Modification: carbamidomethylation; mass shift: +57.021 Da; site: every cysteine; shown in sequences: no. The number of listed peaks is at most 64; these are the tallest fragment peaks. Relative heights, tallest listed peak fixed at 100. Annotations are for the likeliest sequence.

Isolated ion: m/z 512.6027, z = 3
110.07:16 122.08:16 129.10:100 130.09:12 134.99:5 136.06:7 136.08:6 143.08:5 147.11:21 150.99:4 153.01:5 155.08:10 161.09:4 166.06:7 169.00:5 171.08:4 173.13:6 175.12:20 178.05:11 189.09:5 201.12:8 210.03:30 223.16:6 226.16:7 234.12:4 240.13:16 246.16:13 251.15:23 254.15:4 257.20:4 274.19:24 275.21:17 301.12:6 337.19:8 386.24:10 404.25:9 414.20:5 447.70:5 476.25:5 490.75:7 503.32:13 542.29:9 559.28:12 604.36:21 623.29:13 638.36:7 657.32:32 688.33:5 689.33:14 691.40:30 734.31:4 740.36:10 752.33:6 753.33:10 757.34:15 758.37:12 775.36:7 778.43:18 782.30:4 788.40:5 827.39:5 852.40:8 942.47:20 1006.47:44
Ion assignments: y(1) +K 147.11, y(2) +K 275.21, y(3) +E 404.25, y(4) +V 503.32, y(5) +T 604.36, y(6) +S 691.40, y(7) +S 778.43, b(5) 542.29, b(6) +D 657.32, b(7) +T 758.37, y(1)-H2O 129.10, y(1)-NH3 130.09, y(2)-H2O 257.20, y(3)-H2O 386.24, b(7)-H2O 740.36, b(8)-H2O 827.39, b(8)-H2O^2 414.20
Call: KLNGEDTSSTVEKK 99%
Modified residues: none
Calculated mass: 1534.7839 Da
Error: +1.6 ppm
Backbone bonds with an ion: 9 of 13
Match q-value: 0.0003
Organism: Saccharomyces cerevisiae
Measured neutral mass: 1534.786 Da
Residues whose order the peaks leave open: K1-E5

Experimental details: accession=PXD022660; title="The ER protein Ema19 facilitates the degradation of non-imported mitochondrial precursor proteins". Species listed for the study: Chlamydomonas reinhardtii and Saccharomyces cerevisiae. Conditions of this sample: material: cell lysate; medium: full medium with 2% glucose; extract: GFP-Trap co-immunoprecipitation, on-bead tryptic digest. The peptides come from proteins digested with trypsin. Spectrometer: Q Exactive HF. Note that fragments of known charge are reported as if singly charged.